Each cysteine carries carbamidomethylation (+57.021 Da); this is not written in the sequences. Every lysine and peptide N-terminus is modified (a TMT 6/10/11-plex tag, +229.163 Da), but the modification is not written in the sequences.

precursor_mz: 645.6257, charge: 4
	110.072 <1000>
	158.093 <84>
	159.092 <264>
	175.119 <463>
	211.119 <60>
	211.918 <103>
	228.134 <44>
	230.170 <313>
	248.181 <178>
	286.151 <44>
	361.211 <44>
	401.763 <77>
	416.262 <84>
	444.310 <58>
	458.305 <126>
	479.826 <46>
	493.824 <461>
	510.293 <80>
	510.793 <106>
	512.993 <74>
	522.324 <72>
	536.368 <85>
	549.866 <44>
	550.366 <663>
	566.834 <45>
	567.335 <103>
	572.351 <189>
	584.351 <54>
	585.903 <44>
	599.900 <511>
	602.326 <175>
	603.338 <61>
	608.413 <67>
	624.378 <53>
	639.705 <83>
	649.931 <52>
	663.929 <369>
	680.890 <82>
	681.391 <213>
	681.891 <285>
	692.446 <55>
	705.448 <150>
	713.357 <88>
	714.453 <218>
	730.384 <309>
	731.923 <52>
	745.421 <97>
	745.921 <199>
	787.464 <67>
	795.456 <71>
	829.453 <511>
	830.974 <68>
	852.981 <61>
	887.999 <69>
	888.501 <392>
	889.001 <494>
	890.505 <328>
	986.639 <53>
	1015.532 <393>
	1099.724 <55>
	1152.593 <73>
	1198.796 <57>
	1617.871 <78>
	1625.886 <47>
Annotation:
175.119  y1
416.262  y3
602.326  y5
730.384  y6
829.453  y7
1015.532  y8
1152.593  y9
401.763  b3++
458.305  b4++
986.639  b5
493.824  b5++
1099.724  b6
550.366  b6++
1198.796  b7
599.900  b7++
663.929  b8++
714.453  b9++
522.324  b10+++
584.351  b11+++
158.093  y1-NH3
286.151  y2-NH3
713.357  y6-NH3
705.448  b9-H2O++
228.134  int VQ
110.072  imm. H
159.092  imm. W
230.170  cleaved tag
Candidate sequences: {"KSQLALVQTHWVQGELQR": "high, 99%"}
Modified residues: only the fixed ones | Chemical formula: C110[13C]8H193N31[15N]2O31 | Calculated mass: 2578.4749 Da | Error: -0.5 ppm | Share of listed intensity explained: 61% | Bond coverage: 13 of 17 | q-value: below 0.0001 | Taxon: Synechococcus elongatus | Stretches of unproven order: K1-Q3, G14-E15, L16-Q17

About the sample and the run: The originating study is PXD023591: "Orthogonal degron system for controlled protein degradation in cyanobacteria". Sample source (organism): Synechococcus elongatus PCC 7942 = FACHB-805. The digest was prepared with trypsin.